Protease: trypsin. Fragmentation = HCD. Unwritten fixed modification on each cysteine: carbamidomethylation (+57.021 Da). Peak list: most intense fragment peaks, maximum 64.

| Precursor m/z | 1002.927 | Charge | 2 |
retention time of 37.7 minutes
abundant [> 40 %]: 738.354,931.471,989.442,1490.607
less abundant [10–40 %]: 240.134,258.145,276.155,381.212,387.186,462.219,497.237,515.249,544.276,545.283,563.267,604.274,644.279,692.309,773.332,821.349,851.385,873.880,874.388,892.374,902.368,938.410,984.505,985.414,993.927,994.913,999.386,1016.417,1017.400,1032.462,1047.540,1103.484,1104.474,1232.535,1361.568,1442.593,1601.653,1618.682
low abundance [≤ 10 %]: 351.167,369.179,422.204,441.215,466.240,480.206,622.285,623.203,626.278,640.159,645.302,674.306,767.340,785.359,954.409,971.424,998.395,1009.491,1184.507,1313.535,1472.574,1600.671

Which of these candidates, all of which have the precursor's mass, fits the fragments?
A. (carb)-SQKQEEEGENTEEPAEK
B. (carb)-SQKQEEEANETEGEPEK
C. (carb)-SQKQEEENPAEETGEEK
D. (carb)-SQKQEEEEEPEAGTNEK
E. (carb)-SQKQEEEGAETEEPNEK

The answer is C. The b and y ions that match come to 11 for A, 11 for B, 21 for C, 10 for D and 11 for E.

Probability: 90%
Annotated peaks:
mz,ion
276.16,y2+
462.22,y4+
563.27,y5+
692.31,y6+
821.35,y7+
892.37,y8+
989.44,y9+
1103.48,y10+
1232.54,y11+
1361.57,y12+
1490.61,y13+
1618.68,y14+
873.88,y15++
515.25,b4+
773.33,b6+
902.37,b7+
1016.42,b8+
1184.51,b10+
1313.54,b11+
1442.59,b12+
1600.67,b14+
258.15,y2-H2O+
387.19,y3-H2O+
674.31,y6-H2O+
874.39,y8-H2O+
971.42,y9-H2O+
1472.57,y13-H2O+
1601.65,y14-NH3+
497.24,b4-H2O+
626.28,b5-H2O+
999.39,b8-NH3+
993.93,parent-H2O++